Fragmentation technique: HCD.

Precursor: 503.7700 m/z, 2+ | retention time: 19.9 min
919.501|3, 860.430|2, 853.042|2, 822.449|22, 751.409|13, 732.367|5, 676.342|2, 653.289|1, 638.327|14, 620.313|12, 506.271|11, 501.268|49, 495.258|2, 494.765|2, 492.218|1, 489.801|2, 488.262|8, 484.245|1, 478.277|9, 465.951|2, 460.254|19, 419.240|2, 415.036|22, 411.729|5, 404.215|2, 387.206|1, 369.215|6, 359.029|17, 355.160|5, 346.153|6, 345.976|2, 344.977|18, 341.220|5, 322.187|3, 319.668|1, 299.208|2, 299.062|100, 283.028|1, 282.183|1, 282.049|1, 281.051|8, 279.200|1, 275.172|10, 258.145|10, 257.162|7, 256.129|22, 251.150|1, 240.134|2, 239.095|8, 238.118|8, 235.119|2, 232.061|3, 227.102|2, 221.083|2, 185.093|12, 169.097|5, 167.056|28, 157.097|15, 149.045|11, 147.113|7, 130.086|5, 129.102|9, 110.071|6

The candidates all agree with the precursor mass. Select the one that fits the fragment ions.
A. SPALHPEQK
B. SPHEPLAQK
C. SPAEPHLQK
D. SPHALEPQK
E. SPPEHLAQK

A, namely SPALHPEQK.

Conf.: 0.99
Labelled peaks: {"imm(H)": 110.071, "y1-H2O": 129.102, "y1-NH3": 130.086, "y1": 147.113, "a2": 157.097, "internal PA": 169.097, "b2": 185.093, "internal PE": 227.102, "internal HP": 235.119, "b3-H2O": 238.118, "internal LH": 251.150, "b3": 256.129, "y2-H2O": 257.162, "y2-NH3": 258.145, "y2": 275.172, "internal PAL": 282.183, "y5^2": 319.668, "internal ALH": 322.187, "a4": 341.220, "internal PEQ": 355.160, "b4": 369.215, "y3": 404.215, "y7^2": 411.729, "internal PALH": 419.240, "y8^2": 460.254, "a5": 478.277, "y4-NH3": 484.245, "b5-H2O": 488.262, "internal HPEQ": 492.218, "prec-H2O^2": 494.765, "prec-NH3^2": 495.258, "y4": 501.268, "b5": 506.271, "y5-H2O": 620.313, "y5": 638.327, "b7": 732.367, "y6": 751.409, "y7": 822.449, "b8": 860.430, "y8": 919.501}